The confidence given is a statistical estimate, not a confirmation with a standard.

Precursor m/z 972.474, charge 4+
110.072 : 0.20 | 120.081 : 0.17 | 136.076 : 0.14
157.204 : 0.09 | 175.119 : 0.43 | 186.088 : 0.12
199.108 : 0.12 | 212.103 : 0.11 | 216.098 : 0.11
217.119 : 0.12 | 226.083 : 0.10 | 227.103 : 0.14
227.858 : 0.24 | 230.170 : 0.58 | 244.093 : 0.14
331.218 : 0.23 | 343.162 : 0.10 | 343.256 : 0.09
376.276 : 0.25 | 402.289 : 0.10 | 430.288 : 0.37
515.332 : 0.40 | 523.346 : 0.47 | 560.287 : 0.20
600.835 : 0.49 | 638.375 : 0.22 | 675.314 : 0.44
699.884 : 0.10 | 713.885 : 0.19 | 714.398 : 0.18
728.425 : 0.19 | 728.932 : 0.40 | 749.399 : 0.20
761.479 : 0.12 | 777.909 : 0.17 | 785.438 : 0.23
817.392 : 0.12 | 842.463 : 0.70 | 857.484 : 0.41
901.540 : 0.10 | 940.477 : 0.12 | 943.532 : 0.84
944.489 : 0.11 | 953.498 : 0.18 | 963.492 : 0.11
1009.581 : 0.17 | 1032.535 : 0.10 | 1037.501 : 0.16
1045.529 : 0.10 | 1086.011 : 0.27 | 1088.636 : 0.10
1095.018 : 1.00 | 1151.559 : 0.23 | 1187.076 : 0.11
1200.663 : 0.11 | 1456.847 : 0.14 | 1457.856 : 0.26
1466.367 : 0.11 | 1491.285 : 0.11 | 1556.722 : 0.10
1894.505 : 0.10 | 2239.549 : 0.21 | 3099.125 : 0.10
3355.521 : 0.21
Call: (+229.16)-SQDDAPK(+229.16)PEAGSTSDEDLANESDVQGFDFK(+229.16) (confidence 99%)
PTMs: a TMT 6/10/11-plex tag on the N-terminus, a TMT 6/10/11-plex tag on K7 and a TMT 6/10/11-plex tag on K30
Elemental formula: C157[13C]12H259N38[15N]3O63
Calculated monoisotopic mass: 3885.8637 Da
Matched intensity: 50%
Bonds covered: 15 of 29
From protein: UDP-glucose:glycoprotein glucosyltransferase (Uggt, Q09332)
Residues: 247-276
Observed mass: 3885.867 Da
Fragment matches:
110.072 : 0.20 "unknown" | 120.081 : 0.17 "immonium F" | 136.076 : 0.14 "unknown"
157.204 : 0.09 "unknown" | 175.119 : 0.43 "unknown" | 186.088 : 0.12 "AN internal"
199.108 : 0.12 "PE-CO internal" | 212.103 : 0.11 "unknown" | 216.098 : 0.11 "AGS internal"
217.119 : 0.12 "unknown" | 226.083 : 0.10 "unknown" | 227.103 : 0.14 "PE internal"
227.858 : 0.24 "unknown" | 230.170 : 0.58 "tag ion" | 244.093 : 0.14 "QD internal"
331.218 : 0.23 "unknown" | 343.162 : 0.10 "DVQ internal" | 343.256 : 0.09 "unknown"
376.276 : 0.25 "y1" | 402.289 : 0.10 "unknown" | 430.288 : 0.37 "unknown"
515.332 : 0.40 "unknown" | 523.346 : 0.47 "y2" | 560.287 : 0.20 "b3"
600.835 : 0.49 "b7 2+" | 638.375 : 0.22 "y3" | 675.314 : 0.44 "b4"
699.884 : 0.10 "unknown" | 713.885 : 0.19 "b9 2+" | 714.398 : 0.18 "unknown"
728.425 : 0.19 "unknown" | 728.932 : 0.40 "unknown" | 749.399 : 0.20 "b10 2+"
761.479 : 0.12 "unknown" | 777.909 : 0.17 "b11 2+" | 785.438 : 0.23 "y4"
817.392 : 0.12 "unknown" | 842.463 : 0.70 "y5" | 857.484 : 0.41 "unknown"
901.540 : 0.10 "unknown" | 940.477 : 0.12 "unknown" | 943.532 : 0.84 "unknown"
944.489 : 0.11 "unknown" | 953.498 : 0.18 "y6-NH3" | 963.492 : 0.11 "unknown"
1009.581 : 0.17 "unknown" | 1032.535 : 0.10 "unknown" | 1037.501 : 0.16 "b16 2+"
1045.529 : 0.10 "unknown" | 1086.011 : 0.27 "b17-H2O 2+" | 1088.636 : 0.10 "unknown"
1095.018 : 1.00 "b17 2+" | 1151.559 : 0.23 "b18 2+" | 1187.076 : 0.11 "b19 2+"
1200.663 : 0.11 "b7" | 1456.847 : 0.14 "unknown" | 1457.856 : 0.26 "unknown"
1466.367 : 0.11 "unknown" | 1491.285 : 0.11 "unknown" | 1556.722 : 0.10 "unknown"
1894.505 : 0.10 "unknown" | 2239.549 : 0.21 "unknown" | 3099.125 : 0.10 "unknown"
3355.521 : 0.21 "unknown"

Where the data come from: In terms of species, the sample is from Drosophila melanogaster. Enzyme used for proteolysis: trypsin. Precursor fragmentation: HCD.